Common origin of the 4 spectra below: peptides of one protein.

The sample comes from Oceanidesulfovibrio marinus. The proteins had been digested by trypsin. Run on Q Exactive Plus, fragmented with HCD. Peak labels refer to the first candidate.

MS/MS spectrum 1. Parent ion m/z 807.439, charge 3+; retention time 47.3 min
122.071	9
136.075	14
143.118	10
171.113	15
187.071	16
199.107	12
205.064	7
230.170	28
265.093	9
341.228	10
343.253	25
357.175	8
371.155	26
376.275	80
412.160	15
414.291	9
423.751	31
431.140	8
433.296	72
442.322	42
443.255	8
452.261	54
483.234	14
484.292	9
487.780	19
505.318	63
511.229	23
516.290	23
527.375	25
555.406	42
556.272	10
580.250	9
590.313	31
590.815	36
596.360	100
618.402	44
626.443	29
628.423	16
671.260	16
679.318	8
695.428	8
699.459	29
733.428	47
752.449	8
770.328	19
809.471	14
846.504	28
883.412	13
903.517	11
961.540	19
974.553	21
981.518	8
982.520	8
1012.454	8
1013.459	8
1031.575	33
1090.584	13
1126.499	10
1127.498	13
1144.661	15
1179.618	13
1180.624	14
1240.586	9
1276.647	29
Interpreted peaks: 376.275 y1+ +K[TMT6plex]; 505.318 y2+ +E; 618.402 y3+ +L; 733.428 y4+ +D; 961.540 y6+ +DL; 1090.584 y7+ +E; 1276.647 y9+ +GE; 414.291 b2+ +[TMT6plex]-AL; 527.375 b3+ +I; 628.423 b4+ +T; 699.459 b5+ +A; 903.517 b7+ +M[Oxidation]G; 974.553 b8+ +A; 1031.575 b9+ +G; 1144.661 b10+ +I; 357.175 internal GIGE; 431.140 internal GEED; 230.170 whole tag
Suggested sequence: [TMT6plex]-ALITAM[Oxidation]GAGIGEEDLDLEK[TMT6plex] - near certain

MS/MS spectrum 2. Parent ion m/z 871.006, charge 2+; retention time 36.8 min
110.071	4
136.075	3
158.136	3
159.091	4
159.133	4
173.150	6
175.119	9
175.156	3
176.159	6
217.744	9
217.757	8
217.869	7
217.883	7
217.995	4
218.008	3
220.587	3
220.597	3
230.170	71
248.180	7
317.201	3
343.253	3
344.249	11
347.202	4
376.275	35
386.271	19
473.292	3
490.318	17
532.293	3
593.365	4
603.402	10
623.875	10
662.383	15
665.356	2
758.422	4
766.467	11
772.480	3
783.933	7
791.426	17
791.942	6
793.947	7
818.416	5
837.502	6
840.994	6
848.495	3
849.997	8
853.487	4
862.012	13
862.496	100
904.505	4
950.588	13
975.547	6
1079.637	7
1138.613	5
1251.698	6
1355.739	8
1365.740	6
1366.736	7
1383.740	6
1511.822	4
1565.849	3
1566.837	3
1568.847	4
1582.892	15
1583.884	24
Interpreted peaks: 376.275 y1+ +K[TMT6plex]; 490.318 y2+ +N; 603.402 y3+ +L; 766.467 y4+ +Y; 837.502 y5+ +A; 950.588 y6+ +L; 1079.637 y7+ +E; 1355.739 y9+ +FE; 386.271 b1+ +[TMT6plex]-R; 662.383 b3+ +FE; 791.426 b4+ +E; 904.505 b5+ +L; 975.547 b6+ +A; 1138.613 b7+ +Y; 1251.698 b8+ +L; 1365.740 b9+ +N; 473.292 y2-NH3+; 862.496 prec-NH3++; 136.075 immonium Y; 230.170 whole tag; 1366.736 b9+ iso1
Suggested sequence: [TMT6plex]-RFEELAYLNK[TMT6plex] - near certain

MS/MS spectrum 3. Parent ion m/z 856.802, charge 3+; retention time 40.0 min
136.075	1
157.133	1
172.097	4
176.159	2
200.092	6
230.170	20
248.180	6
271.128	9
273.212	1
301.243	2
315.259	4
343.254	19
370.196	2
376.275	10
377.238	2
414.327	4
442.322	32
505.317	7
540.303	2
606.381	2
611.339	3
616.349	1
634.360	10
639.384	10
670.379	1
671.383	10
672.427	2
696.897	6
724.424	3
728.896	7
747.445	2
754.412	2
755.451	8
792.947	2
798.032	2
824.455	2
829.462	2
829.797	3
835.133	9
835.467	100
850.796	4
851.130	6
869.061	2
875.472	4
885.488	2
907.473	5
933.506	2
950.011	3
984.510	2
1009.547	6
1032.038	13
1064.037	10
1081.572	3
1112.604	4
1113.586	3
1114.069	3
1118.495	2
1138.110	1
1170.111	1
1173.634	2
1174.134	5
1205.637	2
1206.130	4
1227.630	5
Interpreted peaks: 376.275 y1+ +K[TMT6plex]; 670.379 y3+ +FM[Oxidation]; 984.510 y6+ +GQE; 671.383 y7++ +K[TMT6plex]; 728.896 y8++ +D; 907.473 y11++ +IED; 1064.037 y14++ +PTD; 343.254 b1+ +[TMT6plex]-L; 442.322 b2+ +V; 755.451 b5+ +PTD; 1112.604 b8+ +IED; 1227.630 b9+ +D; 792.947 b10++ +K[TMT6plex]; 885.488 b12++ +GQ; 950.011 b13++ +E; 606.381 y3-CH4SO+; 639.384 y7-CH4SO++; 696.897 y8-CH4SO++; 875.472 y11-CH4SO++; 1032.038 y14-CH4SO++; 315.259 a1+; 414.327 a2+; 835.467 prec-CH4SO+++; 850.796 prec-H2O+++; 851.130 prec-NH3+++; 230.170 whole tag
Suggested sequence: [TMT6plex]-LVPTDIEDDK[TMT6plex]GQEFM[Oxidation]K[TMT6plex] - near certain

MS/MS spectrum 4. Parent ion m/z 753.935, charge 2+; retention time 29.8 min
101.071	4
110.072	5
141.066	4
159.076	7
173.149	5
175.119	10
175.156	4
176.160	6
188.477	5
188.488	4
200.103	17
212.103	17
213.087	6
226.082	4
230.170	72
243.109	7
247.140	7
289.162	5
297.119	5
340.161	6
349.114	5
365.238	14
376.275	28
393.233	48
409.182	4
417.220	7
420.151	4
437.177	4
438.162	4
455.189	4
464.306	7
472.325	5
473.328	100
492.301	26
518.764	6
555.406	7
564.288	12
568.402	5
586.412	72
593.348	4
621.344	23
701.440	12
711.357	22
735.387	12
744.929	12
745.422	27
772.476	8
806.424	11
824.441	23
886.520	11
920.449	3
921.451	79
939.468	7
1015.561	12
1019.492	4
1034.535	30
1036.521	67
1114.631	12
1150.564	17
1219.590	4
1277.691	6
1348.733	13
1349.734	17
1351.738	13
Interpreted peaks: 376.275 y1+ +K[TMT6plex]; 473.328 y2+ +P; 586.412 y3+ +L; 701.440 y4+ +D; 772.476 y5+ +A; 886.520 y6+ +N; 1015.561 y7+ +E; 1114.631 y8+ +V; 393.233 b1+ +[TMT6plex]-Y; 492.301 b2+ +V; 621.344 b3+ +E; 735.387 b4+ +N; 806.424 b5+ +A; 921.451 b6+ +D; 1034.535 b7+ +L; 568.402 y3-H2O+; 365.238 a1+; 464.306 a2+; 593.348 a3+; 744.929 prec-H2O++; 745.422 prec-NH3++; 230.170 whole tag
Suggested sequence: [TMT6plex]-YVENADLPK[TMT6plex] - near certain

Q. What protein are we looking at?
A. DNA gyrase subunit B (gyrB, A0A6P1ZNB8).

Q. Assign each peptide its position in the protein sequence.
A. RFEELAYLNK (191-200), YVENADLPK (296-304), ALITAMGAGIGEEDLDLEK (469-487), LVPTDIEDDKGQEFMK (616-631).

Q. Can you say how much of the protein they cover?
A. Coverage: 54 of 799 residues, 7%.